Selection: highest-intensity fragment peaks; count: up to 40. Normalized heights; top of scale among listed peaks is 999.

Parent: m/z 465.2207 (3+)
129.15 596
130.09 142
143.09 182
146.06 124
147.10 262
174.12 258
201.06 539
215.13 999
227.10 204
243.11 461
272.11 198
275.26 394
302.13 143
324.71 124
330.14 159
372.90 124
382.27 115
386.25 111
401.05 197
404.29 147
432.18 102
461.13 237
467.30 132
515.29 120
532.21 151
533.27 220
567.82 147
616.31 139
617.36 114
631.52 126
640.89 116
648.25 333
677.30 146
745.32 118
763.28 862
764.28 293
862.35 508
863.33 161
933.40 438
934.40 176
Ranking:
* LEW[+31.9898]AVDDEEKK (confidence 90%)
Modified residues: dioxidation on W3; Formula: C60H92N14O24; Theoretical neutral mass: 1392.6409 Da; Explained intensity: 71%; Bonds covered: 10 of 10; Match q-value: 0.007; From protein: PH and SEC7 domain-containing protein 3 (Psd3, Q2PFD7); Location: 725-735; Taxon: Mus musculus; Precursor neutral mass: 1392.640 Da; Order taken from the database: none
Fragment matches: 147.10 y1 +K, 275.26 y2 +K, 404.29 y3 +E, 533.27 y4 +E, 648.25 y5 +D, 324.71 y5²⁺, 763.28 y6 +D, 382.27 y6²⁺, 862.35 y7 +V, 432.18 y7²⁺, 933.40 y8 +A, 467.30 y8²⁺, 640.89 y10²⁺ +EW[+31.9898], 243.11 b2 +LE, 461.13 b3 +W[+31.9898], 532.21 b4 +A, 129.15 y1-H2O, 386.25 y3-H2O, 515.29 y4-H2O, 745.32 y6-H2O, 215.13 a2, 764.28 y6 iso1, 863.33 y7 iso1, 934.40 y8 iso1

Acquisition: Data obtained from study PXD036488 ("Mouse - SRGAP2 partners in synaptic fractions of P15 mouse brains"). The sample was taken from Mus musculus. The sample: strain: Swiss; material: brain synaptic membrane fraction; time: postnatal day 15; extract: co-immunoprecipitation, on-bead tryptic digest. Protein digestion was performed with trypsin. Measured on Orbitrap Fusion (HCD). Fragment masses are of low resolution, good to about 0.5 m/z.